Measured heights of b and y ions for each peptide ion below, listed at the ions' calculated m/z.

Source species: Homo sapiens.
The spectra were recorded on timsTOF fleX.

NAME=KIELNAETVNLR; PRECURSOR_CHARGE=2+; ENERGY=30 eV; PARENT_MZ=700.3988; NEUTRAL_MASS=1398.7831
 Product m/z   I(rel) [%]        label
     402.246           43           y3
     484.313            6           b4
     598.356           35           b5
     602.362           47           y5
     731.405           38           y6
     798.436           14           b7
     802.442           20           y7
     916.485          100           y8
    1029.569           25           y9
    1158.611           31          y10
//

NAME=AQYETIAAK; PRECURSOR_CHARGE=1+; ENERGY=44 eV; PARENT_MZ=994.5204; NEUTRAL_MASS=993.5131
 Product m/z   I(rel) [%]        label
     492.209          100           b4
     503.319           80           y5
     593.257           45           b5
     706.341           72           b6
     777.378           71           b7
//

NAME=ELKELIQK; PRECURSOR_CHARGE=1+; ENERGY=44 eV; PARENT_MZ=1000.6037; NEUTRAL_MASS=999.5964
 Product m/z   I(rel) [%]        label
     371.229          100           b3
     388.255           97           y3
     500.271           99           b4
     501.340           22           y4
     613.356           62           b5
     630.382           40           y5
     726.440           83           b6
     854.498           94           b7
     871.561           45           y7
//

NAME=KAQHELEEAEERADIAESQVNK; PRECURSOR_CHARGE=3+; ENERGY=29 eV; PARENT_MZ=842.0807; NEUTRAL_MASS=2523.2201
 Product m/z   I(rel) [%]        label
     465.257           82           b4
     488.283           46           y4
     575.315           20           y5
     680.347           44        y12++
     707.383           51           b6
     818.882           41        b14++
     836.426           45           b7
     844.908           45        y15++
     875.424           62        b15++
     888.479           38           y8
     965.971          100        y17++
     975.464           52        b17++
    1074.543           39          y10
    1099.022            7        y19++
    1132.543           64        b20++
    1198.570           48        y21++
//

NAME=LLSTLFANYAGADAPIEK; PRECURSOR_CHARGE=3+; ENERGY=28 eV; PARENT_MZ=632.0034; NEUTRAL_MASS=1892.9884
 Product m/z   I(rel) [%]        label
     227.175           33           b2
     400.711           27         y8++
     415.255           36           b4
     486.292           28           y4
     528.339           21           b5
     557.329           32           y5
     610.301           10        y12++
     672.356           23           y6
     675.408           29           b6
     743.393           72           y7
     746.445           29           b7
     800.415          100           y8
     860.488           25           b8
     871.452            5           y9
    1023.551           19           b9
    1034.515            5          y10
    1148.558           18          y11
    1219.595           24          y12
//

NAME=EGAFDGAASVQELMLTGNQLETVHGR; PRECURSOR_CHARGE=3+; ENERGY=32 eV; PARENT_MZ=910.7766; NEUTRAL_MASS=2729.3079
 Product m/z   I(rel) [%]        label
     232.140           64           y2
     405.177           28           b4
     577.225           78           b6
     648.262           63           b7
     806.332           42           b9
     811.442           32           y7
     849.436           59        y15++
     905.400           49          b10
     913.465           32        y16++
     962.999          100        y17++
    1006.515           52        y18++
    1042.034           58        y19++
    1077.552           81        y20++
    1106.063           70        y21++
    1110.565           24          y10
    1163.576           83        y22++
    1237.111           60        y23++
    1301.140           67        y25++
//